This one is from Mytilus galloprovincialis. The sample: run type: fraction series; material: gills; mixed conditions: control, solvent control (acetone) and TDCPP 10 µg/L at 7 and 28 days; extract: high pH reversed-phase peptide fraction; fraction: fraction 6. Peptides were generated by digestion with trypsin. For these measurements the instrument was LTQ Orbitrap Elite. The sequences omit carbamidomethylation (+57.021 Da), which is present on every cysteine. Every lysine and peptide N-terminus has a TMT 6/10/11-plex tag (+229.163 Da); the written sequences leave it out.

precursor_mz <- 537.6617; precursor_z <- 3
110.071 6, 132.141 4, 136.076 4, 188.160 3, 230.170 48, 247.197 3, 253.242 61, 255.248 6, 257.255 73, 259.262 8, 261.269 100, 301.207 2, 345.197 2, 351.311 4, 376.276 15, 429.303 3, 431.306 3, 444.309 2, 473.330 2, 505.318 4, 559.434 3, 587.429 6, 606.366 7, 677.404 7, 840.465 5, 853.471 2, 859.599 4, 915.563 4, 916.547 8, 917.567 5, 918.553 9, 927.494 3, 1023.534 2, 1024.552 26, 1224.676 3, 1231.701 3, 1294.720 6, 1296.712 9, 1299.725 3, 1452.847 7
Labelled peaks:
230.17 → whole tag
1024.55 → y7
376.28 → y1
606.37 → y3
677.40 → y4
587.43 → b1
840.47 → y5
136.08 → Y immonium
505.32 → y2
927.49 → y6
559.43 → a1
Proposed peptide: KPSYATEK [high]
Mods: only the fixed ones | Monoisotopic mass: 1609.9648 Da | Mass error: -0.9 ppm | Explained intensity: 27% | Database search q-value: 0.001 | Protein match: PH domain-containing protein (MGAL_10B012484, A0A8B6GK12) | Protein's organism: Mytilus galloprovincialis | Order not fixed by the main ion series: none